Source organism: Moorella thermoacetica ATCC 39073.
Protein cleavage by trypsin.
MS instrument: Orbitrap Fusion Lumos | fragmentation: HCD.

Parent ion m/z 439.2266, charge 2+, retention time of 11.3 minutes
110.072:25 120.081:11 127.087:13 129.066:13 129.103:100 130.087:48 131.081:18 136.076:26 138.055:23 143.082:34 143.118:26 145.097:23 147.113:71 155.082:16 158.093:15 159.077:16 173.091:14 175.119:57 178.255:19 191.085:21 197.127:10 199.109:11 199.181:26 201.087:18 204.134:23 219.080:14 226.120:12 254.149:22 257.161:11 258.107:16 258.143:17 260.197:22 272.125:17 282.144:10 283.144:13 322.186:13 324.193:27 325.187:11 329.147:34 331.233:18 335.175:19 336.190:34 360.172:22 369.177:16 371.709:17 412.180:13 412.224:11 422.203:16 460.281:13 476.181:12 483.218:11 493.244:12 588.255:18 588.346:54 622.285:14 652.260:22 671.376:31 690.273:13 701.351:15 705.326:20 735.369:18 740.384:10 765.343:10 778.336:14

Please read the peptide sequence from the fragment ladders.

Since the precursor at m/z 439.2266 has charge 2+, its neutral mass is 876.439 Da.

y series, read from the C-terminus, beginning at water plus a proton (19.018):
y1 147.113: +128.095 = K
y2 260.197: +113.084 = L/I
y3 331.233: +71.036 = A
y4 460.281: +129.048 = E
y ion 588.346: +128.065 = a mass that would fit Q, or A + G
y ion 735.369: +147.023 = M(+15.99)
MH+ minus the last y ion: 142.08 = tentatively A + A

Result: {142.08}M(ox){128.065}EALK, incomplete where a mass is shown. Any L could be I.

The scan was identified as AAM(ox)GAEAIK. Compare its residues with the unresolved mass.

142.08: AA, 142.074 by calculation
128.065: GA, 128.059 by calculation
Its calculated mass is 876.438 Da, and the precursor gives 876.439.

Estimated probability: 99%
Labelled peaks: 129.103 = y1-H2O, 147.113 = y1, 588.346 = y6, 130.087 = y1-NH3, 329.147 = int GAEA, 143.082 = b2, 671.376 = y7-CH4SO, 260.197 = y2, 735.369 = y7, 331.233 = y3, 272.125 = int AEA, 258.107 = int GAE, 460.281 = y4, 226.120 = b3-CH4SO, 483.218 = b6-CH4SO